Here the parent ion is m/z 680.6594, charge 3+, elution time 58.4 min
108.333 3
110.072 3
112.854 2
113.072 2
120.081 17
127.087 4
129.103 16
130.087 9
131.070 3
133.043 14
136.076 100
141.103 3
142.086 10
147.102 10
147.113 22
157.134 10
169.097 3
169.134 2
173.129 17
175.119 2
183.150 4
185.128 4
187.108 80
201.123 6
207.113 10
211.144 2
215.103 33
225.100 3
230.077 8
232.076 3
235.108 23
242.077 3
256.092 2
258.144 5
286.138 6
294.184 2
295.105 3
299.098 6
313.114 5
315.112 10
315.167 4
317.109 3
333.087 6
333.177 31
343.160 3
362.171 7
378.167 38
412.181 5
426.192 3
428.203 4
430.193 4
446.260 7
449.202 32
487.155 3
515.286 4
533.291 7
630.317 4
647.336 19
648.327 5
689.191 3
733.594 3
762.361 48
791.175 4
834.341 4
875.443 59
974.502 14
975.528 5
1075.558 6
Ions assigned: 147.113 = y1 +K; 333.177 = y3 +GE; 446.260 = y4 +I; 533.291 = y5 +S; 647.336 = y6 +N; 762.361 = y7 +D; 875.443 = y8 +L; 974.502 = y9 +V; 1075.558 = y10 +T; 215.103 = b2 +DV; 378.167 = b3 +Y; 449.202 = b4 +A; 129.103 = y1-H2O; 130.087 = y1-NH3; 258.144 = y2-H2O; 315.167 = y3-H2O; 515.286 = y5-H2O; 630.317 = y6-NH3; 187.108 = a2; 157.134 = AI-CO internal; 173.129 = TV-CO internal; 185.128 = AI internal; 201.123 = TV internal; 207.113 = YA-CO internal; 230.077 = DN internal; 232.076 = C(+57.02)A internal; 235.108 = YA internal; 286.138 = IGD internal; 299.098 = DNS-H2O internal; 317.109 = DNS internal; 333.087 = GDC(+57.02) internal; 343.160 = LDN internal; 430.193 = LDNS internal; 133.043 = immonium C(cam); 136.076 = immonium Y
Interpretation: DVYAIGDC(+57.02)ATVLDNSIGEK
ID confidence: confident, 99%
Modified residues: carbamidomethylation on C8; Elemental formula: C86H138N22O33S; Theoretical neutral mass: 2038.9517 Da; Mass error: +2.3 ppm; Matched intensity: 82%; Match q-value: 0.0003; Protein match: NADH oxidase (TPE_0842, S5ZYX1); Order not fixed by the main ion series: D1-V2, I5-A9, G17-E18

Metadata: Sample conditions: organism: Treponema pedis; material: cell pellet. Proteolytic enzyme: trypsin. MS instrument: Q Exactive.